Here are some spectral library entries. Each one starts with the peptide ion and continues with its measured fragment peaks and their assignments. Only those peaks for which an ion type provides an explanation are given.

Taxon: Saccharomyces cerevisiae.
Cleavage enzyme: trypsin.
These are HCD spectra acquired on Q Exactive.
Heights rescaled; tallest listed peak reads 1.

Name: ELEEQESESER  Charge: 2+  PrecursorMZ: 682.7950
1122.463 [0.89] = y9
993.405 [1.00] = y8
864.368 [0.80] = y7
736.317 [0.86] = y6
607.269 [0.91] = y5
520.242 [0.25] = y4
423.681 [0.24] = y7-H2O^2+
391.193 [0.37] = y3
354.168 [0.41] = b3-H2O
259.094 [0.31] = internal EE
258.108 [0.23] = internal EQ
243.135 [0.48] = b2
241.082 [0.31] = internal EE-H2O
240.098 [0.21] = internal EQ-H2O
225.124 [0.72] = b2-H2O
215.139 [0.91] = a2
175.119 [0.28] = y1
102.055 [0.22] = a1
Confidence: 99%

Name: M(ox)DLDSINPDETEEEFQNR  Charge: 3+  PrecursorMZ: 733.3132
1052.464 [0.66] = y8
951.416 [0.81] = y7
822.372 [1.00] = y6
805.336 [0.60] = b7
697.290 [0.51] = y11^2+
693.336 [0.57] = y5
564.289 [0.80] = y4
491.184 [0.49] = b4
417.224 [0.49] = y3
376.153 [0.45] = b3
342.129 [0.43] = internal PDE
289.162 [0.30] = y2
263.070 [0.31] = b2
175.119 [0.37] = y1
Confidence: 99%

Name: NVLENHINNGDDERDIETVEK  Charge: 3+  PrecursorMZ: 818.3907
1154.030 [0.31] = b20^2+
1120.526 [0.75] = y19^2+
1080.493 [0.15] = b19-H2O^2+
1063.984 [0.45] = y18^2+
1055.475 [0.15] = y18-NH3^2+
1039.971 [0.31] = b18^2+
1030.972 [0.14] = b18-H2O^2+
999.462 [0.49] = y17^2+
942.448 [0.33] = y16^2+
873.904 [0.55] = y15^2+
813.051 [0.97] = parent-NH3^3+ isotope
812.718 [0.57] = parent-NH3^3+
808.855 [0.20] = y14-NH3^2+
780.372 [0.22] = y20^3+
747.352 [0.71] = y19^3+
617.302 [0.25] = y10^2+
559.786 [0.66] = y9^2+
476.272 [0.25] = y4
327.203 [0.31] = b3
276.157 [0.38] = y2
258.145 [0.35] = y2-H2O
214.119 [0.64] = b2
186.124 [1.00] = a2
Confidence: 99%